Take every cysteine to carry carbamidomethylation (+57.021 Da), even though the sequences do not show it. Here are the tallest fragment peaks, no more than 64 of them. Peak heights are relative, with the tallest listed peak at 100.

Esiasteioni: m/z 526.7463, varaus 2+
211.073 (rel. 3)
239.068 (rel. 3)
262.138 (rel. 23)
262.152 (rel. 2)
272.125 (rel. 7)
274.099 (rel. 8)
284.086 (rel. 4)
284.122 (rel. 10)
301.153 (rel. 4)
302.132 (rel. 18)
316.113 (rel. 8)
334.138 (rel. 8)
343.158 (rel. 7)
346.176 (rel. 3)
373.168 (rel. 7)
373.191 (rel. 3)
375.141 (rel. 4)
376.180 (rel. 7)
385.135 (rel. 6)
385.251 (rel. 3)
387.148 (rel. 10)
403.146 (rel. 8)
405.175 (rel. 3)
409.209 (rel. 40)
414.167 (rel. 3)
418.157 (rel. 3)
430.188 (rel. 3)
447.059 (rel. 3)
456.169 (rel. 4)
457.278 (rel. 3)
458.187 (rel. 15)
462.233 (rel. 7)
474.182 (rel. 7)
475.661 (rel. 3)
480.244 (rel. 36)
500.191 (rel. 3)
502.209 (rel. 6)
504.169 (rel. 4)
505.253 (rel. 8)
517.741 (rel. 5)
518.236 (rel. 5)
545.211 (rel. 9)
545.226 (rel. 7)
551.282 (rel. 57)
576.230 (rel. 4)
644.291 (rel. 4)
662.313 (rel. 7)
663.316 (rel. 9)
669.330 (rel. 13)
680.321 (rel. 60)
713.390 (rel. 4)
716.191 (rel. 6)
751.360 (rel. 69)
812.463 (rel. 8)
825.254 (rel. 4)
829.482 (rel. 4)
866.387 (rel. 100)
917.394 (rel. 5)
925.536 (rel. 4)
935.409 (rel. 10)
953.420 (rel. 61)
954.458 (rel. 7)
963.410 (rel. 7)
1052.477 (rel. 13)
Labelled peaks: 262.138: y2 +DK; 409.209: y3 +F; 480.244: y4 +A; 551.282: y5 +A; 680.321: y6 +E; 751.360: y7 +A; 376.180: y7(2+); 866.387: y8 +D; 953.420: y9 +S; 302.132: b3 +VSD; 373.168: b4 +A; 502.209: b5 +E; 644.291: b7 +AA; 462.233: y4-18; 662.313: y6-18; 935.409: y9-18; 284.122: b3-18; 517.741: precursor-18(2+); 518.236: precursor-17(2+); 272.125: AEA internal; 316.113: DAE internal; 334.138: AFD internal; 343.158: AEAA internal; 387.148: DAEA internal; 403.146: SDAE internal; 405.175: AAFD internal
Ranking: {"VSDAEAAFDK": "99%"}
PTMs: none
Intensity explained: 74%
Bond coverage: 8 of 9
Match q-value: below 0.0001
Protein: N5-carboxyaminoimidazole ribonucleotide synthase (purK, A0A0H3CBG8)
Location: 166-175
Taxon: Caulobacter vibrioides
Precursor neutral mass: 1051.478 Da
Residues whose order the peaks leave open: D9-K10

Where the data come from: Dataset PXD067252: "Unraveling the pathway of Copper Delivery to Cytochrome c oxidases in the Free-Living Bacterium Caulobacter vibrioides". Species of origin: Caulobacter vibrioides NA1000. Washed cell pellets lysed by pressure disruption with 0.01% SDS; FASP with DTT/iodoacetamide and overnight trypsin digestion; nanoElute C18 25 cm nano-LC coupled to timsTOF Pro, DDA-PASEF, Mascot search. Conditions of this sample: strain: NA1000; material: whole cells. Digested with trypsin. MS/MS acquired on timsTOF Pro.